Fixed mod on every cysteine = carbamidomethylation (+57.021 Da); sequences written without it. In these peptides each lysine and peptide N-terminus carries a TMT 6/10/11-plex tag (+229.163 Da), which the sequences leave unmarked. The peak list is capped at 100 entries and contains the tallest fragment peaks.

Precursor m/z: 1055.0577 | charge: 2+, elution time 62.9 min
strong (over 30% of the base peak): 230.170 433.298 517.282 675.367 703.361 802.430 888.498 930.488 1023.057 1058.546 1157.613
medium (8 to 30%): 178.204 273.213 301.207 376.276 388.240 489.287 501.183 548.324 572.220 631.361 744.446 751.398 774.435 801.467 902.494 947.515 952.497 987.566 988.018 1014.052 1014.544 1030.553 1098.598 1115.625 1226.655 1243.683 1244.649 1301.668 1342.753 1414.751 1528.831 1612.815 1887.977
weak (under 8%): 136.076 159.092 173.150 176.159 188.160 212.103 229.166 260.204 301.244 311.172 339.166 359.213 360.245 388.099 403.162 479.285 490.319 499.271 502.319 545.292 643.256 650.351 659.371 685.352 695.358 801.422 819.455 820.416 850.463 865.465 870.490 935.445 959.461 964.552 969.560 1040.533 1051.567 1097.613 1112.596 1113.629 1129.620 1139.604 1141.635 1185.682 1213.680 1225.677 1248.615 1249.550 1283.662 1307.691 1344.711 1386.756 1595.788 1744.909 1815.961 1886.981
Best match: ASEWVQQVSGLM[Oxidation]DGK 0.99
Theoretical neutral mass: 2108.0978 Da; Error: +1.5 ppm; Bonds covered: 14 of 14; Measured neutral mass: 2108.101 Da; Residues the ladder does not order: none
Marked peaks: 159.092: immonium W; 230.170: whole tag; 273.213: a1; 301.207: b1; 360.245: a2; 376.276: y1; 388.240: b2; 403.162: internal-SEW; 433.298: y2; 489.287: a3; 499.271: b3-H2O; 517.282: b3; 548.324: y3; 631.361: y4-CH4SO; 675.367: a4; 685.352: b4-H2O; 695.358: y4; 703.361: b4; 744.446: y5-CH4SO; 774.435: a5; 801.467: y6-CH4SO; 802.430: b5; 865.465: y6; 888.498: y7-CH4SO; 902.494: a6; 930.488: b6; 952.497: y7; 987.566: y8-CH4SO; 1023.057: parent-CH4SO 2+; 1030.553: a7; 1040.533: b7-H2O; 1051.567: y8; 1058.546: b7; 1115.625: y9-CH4SO; 1129.620: a8; 1139.604: b8-H2O; 1157.613: b8; 1243.683: y10-CH4SO; 1244.649: b9; 1283.662: b10-H2O; 1301.668: b10; 1307.691: y10; 1342.753: y11-CH4SO; 1386.756: a11; 1414.751: b11; 1528.831: y12-CH4SO; 1612.815: b13-CH4SO; 1744.909: y14-CH4SO

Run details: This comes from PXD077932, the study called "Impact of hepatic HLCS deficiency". The sample was taken from Mus musculus. Recorded for this sample: run type: fraction series; material: liver; genotype: Hlcs floxed; time: 24 h fasted; tmt mix: eGFP-injected control and iCre-injected Hlcs liver knockout; fraction: 6. enzyme=trypsin. Acquired on Orbitrap Fusion Lumos with HCD.